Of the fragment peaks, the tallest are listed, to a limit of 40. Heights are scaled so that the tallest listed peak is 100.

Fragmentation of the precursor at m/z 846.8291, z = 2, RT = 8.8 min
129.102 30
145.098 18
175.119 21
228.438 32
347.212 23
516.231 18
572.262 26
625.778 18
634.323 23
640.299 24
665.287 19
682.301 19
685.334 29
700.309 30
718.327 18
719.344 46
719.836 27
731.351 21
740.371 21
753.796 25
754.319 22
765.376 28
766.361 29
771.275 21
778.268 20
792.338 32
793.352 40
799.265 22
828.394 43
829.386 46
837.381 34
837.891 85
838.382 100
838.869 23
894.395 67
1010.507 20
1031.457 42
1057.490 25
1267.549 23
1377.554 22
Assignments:
mz,ion
175.119,y1 +R
665.287,y5
793.352,y7 +GA
894.395,y8 +T
1031.457,y9 +H
516.231,y9++
1377.554,y12 +C(cam)DA
753.796,y13++ +E
799.265,b7
771.275,a7
What it could be:
  ADEC(cam)DAHTGAC(cam)LGC(cam)R | 99%
Calculated mass: 1691.6450 Da
Explained intensity: 24%
Bond coverage: 7 of 14
Organism: Rattus norvegicus
Measured neutral mass: 1691.644 Da

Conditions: Biological source: Rattus norvegicus. Sample details: material: decellularized polycaprolactone fiber reinforced biotube. Protease: trypsin. The instrument in this experiment was Orbitrap Fusion; ions were fragmented by HCD.